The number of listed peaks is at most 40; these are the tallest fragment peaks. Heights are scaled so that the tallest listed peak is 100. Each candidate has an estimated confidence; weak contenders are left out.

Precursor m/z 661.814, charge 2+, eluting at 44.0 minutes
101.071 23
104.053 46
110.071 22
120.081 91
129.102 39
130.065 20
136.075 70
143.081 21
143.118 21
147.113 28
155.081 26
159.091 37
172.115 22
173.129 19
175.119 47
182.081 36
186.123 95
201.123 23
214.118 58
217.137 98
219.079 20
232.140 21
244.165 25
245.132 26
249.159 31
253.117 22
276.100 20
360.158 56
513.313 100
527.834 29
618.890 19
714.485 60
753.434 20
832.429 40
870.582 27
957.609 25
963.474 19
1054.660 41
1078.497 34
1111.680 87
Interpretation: MLDMGFDPQIR (confidence 99%)
Chemical formula: C57H91N15O17S2
Share of listed intensity explained: 37%
Bonds covered: 5 of 10
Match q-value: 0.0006
From protein: DEAD-box ATP-dependent RNA helicase 20 (RH20, Q9C718)
Position in protein: 258-268
Taxon: Arabidopsis thaliana
Neutral mass: 1321.613 Da
Residues whose order the peaks leave open: M1-L2, G5-D7, P8-I10
Peak annotations: 175.119 y1, 513.313 y4, 832.429 y7, 963.474 y8, 1078.497 y9, 245.132 b2, 360.158 b3, 217.137 a2, 101.071 immonium Q, 104.053 immonium M, 120.081 immonium F

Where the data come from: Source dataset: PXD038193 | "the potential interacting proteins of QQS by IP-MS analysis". The origin of the sample is Arabidopsis thaliana. Conditions of this sample: material: anthers; time: flower stage 12-15; genotype: QQS overexpression (35S:QQS-Flag); extract: anti-FLAG immunoprecipitation. The peptides come from proteins digested with trypsin. The fragmentation method was HCD, and the measurements were made on LTQ.